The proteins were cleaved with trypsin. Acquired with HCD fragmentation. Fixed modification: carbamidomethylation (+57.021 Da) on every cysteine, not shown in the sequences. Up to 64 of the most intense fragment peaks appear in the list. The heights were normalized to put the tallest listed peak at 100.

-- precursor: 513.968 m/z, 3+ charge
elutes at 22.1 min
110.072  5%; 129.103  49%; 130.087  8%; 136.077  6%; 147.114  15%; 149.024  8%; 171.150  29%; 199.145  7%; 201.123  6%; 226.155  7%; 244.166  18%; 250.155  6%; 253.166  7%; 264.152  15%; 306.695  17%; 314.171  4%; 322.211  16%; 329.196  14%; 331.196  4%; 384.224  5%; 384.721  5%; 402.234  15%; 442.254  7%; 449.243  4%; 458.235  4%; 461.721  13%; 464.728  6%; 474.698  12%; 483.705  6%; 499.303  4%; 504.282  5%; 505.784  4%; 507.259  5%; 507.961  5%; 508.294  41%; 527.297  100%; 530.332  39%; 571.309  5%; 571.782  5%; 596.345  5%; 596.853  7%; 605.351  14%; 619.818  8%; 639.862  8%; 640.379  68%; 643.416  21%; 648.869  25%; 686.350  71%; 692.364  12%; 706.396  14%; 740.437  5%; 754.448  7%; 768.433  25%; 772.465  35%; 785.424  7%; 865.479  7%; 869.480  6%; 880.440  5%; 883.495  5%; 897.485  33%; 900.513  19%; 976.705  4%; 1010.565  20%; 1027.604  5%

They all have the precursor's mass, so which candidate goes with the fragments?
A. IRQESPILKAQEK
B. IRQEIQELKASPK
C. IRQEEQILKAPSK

Option B: IRQEIQELKASPK. Counting the matched b and y ions gives 3 for A, 20 for B and 13 for C.

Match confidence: firm
Fragment annotation: 129.10 is y1-H2O, 130.09 is y1-NH3, 147.11 is y1, 226.16 is y2-H2O, 244.17 is y2, 253.17 is b2-NH3, 264.15 is b4++, 314.17 is y3-NH3, 322.21 is y6++, 331.20 is y3, 384.22 is y4-H2O, 384.72 is b6++, 402.23 is y4, 442.25 is y8-NH3++, 449.24 is b7++, 499.30 is a4, 505.78 is b8++, 507.96 is precursor-H2O+++, 508.29 is precursor-NH3+++, 527.30 is b4, 530.33 is y5, 596.35 is b10-H2O++, 596.85 is b10-H2O++ isotope, 605.35 is b10++, 639.86 is b11-H2O++, 640.38 is b5, 643.42 is y6, 648.87 is b11++, 754.45 is y7-H2O, 768.43 is b6, 772.47 is y7, 869.48 is a7, 880.44 is b7-NH3, 883.50 is y8-NH3, 897.49 is b7, 900.51 is y8, 1010.57 is b8